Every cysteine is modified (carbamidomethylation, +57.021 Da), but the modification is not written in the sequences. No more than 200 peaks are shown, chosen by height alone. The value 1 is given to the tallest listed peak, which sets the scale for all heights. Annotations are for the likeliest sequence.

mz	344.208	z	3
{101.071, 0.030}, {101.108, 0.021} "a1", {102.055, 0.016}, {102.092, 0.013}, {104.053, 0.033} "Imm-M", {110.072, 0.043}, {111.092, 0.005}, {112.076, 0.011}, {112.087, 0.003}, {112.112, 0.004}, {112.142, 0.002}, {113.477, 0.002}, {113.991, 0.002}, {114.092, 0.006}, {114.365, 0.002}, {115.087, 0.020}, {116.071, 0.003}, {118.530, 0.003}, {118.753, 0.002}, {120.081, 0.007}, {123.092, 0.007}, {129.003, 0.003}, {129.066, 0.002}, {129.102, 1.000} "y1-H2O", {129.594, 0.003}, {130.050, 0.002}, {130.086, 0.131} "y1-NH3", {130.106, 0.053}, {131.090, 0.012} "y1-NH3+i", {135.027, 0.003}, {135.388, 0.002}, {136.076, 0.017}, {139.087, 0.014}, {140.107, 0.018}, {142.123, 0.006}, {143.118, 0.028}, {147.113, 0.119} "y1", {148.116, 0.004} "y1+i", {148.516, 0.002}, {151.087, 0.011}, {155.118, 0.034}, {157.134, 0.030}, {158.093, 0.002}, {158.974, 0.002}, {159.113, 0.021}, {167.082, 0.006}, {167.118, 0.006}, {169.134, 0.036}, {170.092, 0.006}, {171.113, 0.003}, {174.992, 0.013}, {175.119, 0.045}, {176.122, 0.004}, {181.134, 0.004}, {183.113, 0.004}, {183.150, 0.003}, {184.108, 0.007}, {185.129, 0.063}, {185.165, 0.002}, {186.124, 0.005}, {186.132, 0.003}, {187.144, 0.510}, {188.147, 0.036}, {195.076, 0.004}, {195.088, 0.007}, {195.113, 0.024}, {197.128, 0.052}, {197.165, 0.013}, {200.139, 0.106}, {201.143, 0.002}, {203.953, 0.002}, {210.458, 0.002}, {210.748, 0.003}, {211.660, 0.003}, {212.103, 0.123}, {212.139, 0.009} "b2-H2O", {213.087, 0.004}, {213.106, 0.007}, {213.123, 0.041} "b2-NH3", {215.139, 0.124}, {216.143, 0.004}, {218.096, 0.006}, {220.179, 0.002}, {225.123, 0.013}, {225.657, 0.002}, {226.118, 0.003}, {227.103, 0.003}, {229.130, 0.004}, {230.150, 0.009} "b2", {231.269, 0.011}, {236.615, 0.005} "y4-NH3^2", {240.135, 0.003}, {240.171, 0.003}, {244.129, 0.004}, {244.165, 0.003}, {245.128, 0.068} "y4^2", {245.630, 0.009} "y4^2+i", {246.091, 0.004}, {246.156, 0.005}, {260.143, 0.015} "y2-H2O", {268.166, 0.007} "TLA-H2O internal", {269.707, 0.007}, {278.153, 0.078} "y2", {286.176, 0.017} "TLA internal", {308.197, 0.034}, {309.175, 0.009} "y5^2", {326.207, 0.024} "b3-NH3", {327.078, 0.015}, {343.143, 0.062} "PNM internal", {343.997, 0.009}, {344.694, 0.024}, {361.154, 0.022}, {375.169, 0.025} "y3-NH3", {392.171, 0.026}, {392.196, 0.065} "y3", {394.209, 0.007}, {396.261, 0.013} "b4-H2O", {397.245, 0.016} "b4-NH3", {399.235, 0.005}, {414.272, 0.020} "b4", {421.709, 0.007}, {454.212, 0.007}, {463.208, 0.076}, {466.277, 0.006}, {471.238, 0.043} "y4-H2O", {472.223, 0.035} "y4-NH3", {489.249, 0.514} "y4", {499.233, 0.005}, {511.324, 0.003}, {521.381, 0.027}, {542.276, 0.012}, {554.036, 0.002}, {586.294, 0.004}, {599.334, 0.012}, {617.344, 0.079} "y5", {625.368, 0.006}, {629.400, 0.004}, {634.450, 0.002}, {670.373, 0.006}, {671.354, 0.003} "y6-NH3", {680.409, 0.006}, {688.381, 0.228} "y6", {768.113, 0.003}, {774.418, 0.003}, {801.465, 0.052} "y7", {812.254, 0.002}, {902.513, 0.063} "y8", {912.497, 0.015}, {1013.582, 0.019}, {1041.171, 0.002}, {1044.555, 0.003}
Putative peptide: KTLAKPNMK, probability 0.99
Explained intensity: 57%
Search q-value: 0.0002
Organism: Mus musculus
Stretches of unproven order: none

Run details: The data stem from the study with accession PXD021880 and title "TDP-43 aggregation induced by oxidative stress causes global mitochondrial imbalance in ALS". Organism of origin: Mus musculus. The enzyme used for digestion was trypsin. Spectra from Q Exactive HF. Processing: isotope clusters collapsed and converted to charge 1; other peaks left as measured.